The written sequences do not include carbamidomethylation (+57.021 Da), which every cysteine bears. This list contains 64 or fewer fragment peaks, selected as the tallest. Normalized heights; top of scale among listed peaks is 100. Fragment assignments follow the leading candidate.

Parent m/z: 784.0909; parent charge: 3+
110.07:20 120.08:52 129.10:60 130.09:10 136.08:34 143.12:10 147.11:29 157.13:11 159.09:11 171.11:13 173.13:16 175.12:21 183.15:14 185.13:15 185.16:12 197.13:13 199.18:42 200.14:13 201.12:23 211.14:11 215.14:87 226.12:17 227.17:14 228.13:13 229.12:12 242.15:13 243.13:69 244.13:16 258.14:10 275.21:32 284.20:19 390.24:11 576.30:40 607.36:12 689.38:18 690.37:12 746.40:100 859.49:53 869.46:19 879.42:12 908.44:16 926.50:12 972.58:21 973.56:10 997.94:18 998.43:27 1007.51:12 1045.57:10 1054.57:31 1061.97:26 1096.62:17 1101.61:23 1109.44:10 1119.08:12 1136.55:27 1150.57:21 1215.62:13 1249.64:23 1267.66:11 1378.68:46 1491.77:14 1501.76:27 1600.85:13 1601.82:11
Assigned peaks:
mz,ion
110.07,imm(H)
129.10,y1-H2O
130.09,y1-NH3
143.12,internal-GI-CO
147.11,y1
171.11,internal-GI
199.18,internal-II-CO
201.12,internal-EV-CO
215.14,a2
227.17,internal-II
228.13,internal-GLG
229.12,internal-EV
243.13,b2
258.14,internal-SGI
275.21,y2
284.20,internal-GII
390.24,y3
576.30,y5
689.38,y6
746.40,y7
859.49,y8
869.46,y16 2+
972.58,y9
1045.57,y20-H2O 2+
1054.57,y20 2+
1101.61,y10
1119.08,y21 2+
1150.57,b11
1249.64,b12
1378.68,b13
1491.77,b14
1501.76,y14
1600.85,y15
Top hit: IESGIIHVGDEVEILGLGEDKK (high, 99%)
Mods: none | Formula: C103H172N26O36 | Explained intensity: 65% | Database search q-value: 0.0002 | Observed mass: 2349.251 Da | Order not shown by the fragments: S3-I6, G9-E11, G18-E19

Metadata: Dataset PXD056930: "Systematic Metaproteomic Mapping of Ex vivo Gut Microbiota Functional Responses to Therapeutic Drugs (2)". The study tests how 312 therapeutic compounds affect the metaproteomes of six ex vivo cultured human gut microbiota, looking at functional redundancy and antimicrobial resistance proteins. This deposit holds two label-free runs from the drug-screen plates. Ex vivo fecal microbiota cultured with drugs; proteins trypsin-digested; label-free nanoLC-MS/MS on C18 tip column, 1 h gradient, Orbitrap Exploris 480, DDA top-15 HCD. Recorded for this sample: organism: human gut metagenome; material: feces (ex vivo cultured gut microbiota). The proteins had been digested by trypsin. Fragmentation by HCD; spectra measured on Orbitrap Exploris 480.